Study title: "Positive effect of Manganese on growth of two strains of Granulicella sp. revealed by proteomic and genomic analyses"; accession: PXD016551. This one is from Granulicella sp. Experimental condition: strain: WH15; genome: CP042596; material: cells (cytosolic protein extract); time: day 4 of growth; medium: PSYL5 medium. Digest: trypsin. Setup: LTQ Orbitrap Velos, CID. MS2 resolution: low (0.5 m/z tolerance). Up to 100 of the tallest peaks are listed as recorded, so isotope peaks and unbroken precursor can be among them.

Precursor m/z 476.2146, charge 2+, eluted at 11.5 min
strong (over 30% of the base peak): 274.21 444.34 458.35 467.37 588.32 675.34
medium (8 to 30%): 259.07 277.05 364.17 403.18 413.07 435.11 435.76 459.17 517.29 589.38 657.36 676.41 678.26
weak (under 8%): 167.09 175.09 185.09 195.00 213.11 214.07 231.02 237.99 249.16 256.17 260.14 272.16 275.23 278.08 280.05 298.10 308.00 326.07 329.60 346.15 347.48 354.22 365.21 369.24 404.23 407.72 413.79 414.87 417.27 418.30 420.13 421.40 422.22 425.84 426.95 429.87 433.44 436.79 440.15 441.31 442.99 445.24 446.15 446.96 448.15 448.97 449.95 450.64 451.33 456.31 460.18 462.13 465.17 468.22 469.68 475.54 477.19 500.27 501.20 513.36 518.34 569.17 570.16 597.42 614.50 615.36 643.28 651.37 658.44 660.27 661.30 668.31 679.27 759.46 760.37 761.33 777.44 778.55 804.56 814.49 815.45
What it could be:
- M(+15.99)ESANEVR (secure, 99%)
Modifications: oxidation on M1
Monoisotopic mass: 950.4127 Da
Matched intensity: 55%
Cleavages seen: 6 of 7
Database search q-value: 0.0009
Ions assigned: 675.34 y6, 467.37 p-H2O++, 588.32 y5, 274.21 y2, 277.05 b2, 676.41 y6 isotope, 517.29 y4, 259.07 b2-H2O, 435.11 b4, 657.36 y6-H2O, 364.17 b3, 403.18 y3, 678.26 b6, 589.38 y5 isotope, 175.09 y1, 249.16 a2, 661.30 b6-NH3, 346.15 b3-H2O, 518.34 y4 isotope, 660.27 b6-H2O, 658.44 y6-H2O isotope, 777.44 b7, 760.37 b7-NH3, 365.21 b3 isotope, 679.27 b6 isotope, 778.55 b7 isotope, 761.33 b7-NH3 isotope